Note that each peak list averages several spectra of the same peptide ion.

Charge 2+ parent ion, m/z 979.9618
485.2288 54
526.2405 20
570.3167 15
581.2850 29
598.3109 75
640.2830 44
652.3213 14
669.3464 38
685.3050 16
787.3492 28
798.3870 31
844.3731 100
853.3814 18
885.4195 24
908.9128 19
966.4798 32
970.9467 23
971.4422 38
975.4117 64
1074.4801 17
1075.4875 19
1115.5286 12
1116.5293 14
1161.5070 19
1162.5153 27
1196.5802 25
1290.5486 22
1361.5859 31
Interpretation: AAINDIAESVMGFNTN[+0.9840]YK, 0.80; AAINDIAESVMGFN[+0.9840]TNYK, 0.15
Marked peaks under the best match:
ion	m/z
y4	526.2405
y5	640.2830
y6	787.3492
y7	844.3731
y8	975.4117
y9	1074.4801
y10	1161.5070
y11	1290.5486
y12	1361.5859
y16++	908.9128
b5	485.2288
b6	598.3109
b7	669.3464
b8	798.3870
b9	885.4195
b11	1115.5286
b6-NH3	581.2850
b7-NH3	652.3213
b10-H2O	966.4798
a6	570.3167
precursor-H2O++	970.9467
precursor-NH3++	971.4422
y9 isotope	1075.4875
b11 isotope	1116.5293

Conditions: Species of origin: Zea mays. Method used for fragmentation: CID.